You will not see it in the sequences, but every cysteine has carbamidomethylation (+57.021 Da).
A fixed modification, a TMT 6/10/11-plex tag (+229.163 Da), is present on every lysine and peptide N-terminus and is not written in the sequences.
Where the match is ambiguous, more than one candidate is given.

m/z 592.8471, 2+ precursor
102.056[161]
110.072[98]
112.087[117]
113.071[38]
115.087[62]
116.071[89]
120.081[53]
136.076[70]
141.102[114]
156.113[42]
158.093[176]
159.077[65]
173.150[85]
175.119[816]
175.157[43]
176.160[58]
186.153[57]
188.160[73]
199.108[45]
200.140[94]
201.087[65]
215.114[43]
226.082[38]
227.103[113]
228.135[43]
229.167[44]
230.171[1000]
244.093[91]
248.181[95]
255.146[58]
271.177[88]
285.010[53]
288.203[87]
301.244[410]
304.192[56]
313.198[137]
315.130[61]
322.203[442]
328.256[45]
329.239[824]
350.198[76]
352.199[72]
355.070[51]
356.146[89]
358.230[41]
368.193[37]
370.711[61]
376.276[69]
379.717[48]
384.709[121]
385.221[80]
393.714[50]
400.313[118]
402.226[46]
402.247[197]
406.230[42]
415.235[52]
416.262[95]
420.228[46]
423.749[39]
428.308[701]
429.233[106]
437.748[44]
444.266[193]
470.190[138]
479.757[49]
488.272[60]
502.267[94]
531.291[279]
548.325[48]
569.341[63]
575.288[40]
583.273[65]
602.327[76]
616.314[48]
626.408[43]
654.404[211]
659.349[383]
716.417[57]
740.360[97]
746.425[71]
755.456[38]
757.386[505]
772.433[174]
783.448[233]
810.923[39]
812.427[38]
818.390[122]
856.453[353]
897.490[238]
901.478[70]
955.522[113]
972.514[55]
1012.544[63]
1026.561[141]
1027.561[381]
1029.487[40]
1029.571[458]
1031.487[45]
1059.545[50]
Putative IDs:
1) VVPEENIR (almost certain)
Elemental formula: C49[13C]4H90N13[15N]O16 | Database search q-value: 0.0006 | Measured neutral mass: 1183.680 Da | Order not shown by the fragments: P3-E4
Ions assigned: 102.056: Imm-E, 112.087: Imm-R-NH3, 158.093: y1-NH3, 175.119: y1, 230.171: tag ion, 271.177: y2-NH3, 288.203: y2, 301.244: a1, 329.239: b1, 356.146: int(PEE), 385.221: y3-NH3, 400.313: a2, 402.247: y3, 428.308: b2, 470.190: int(PEEN), 531.291: y4, 583.273: int(PEENI), 626.408: a4, 654.404: b4, 740.360: y6-NH3, 755.456: a5, 757.386: y6, 783.448: b5, 856.453: y7, 897.490: b6

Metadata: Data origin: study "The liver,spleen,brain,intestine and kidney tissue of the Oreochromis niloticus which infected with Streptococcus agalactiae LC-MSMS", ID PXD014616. In terms of species, the sample is from Oreochromis niloticus niloticus. Sample details: fraction: 5. The digesting enzyme was trypsin. Note that the data were acquired on Q Exactive with HCD fragmentation.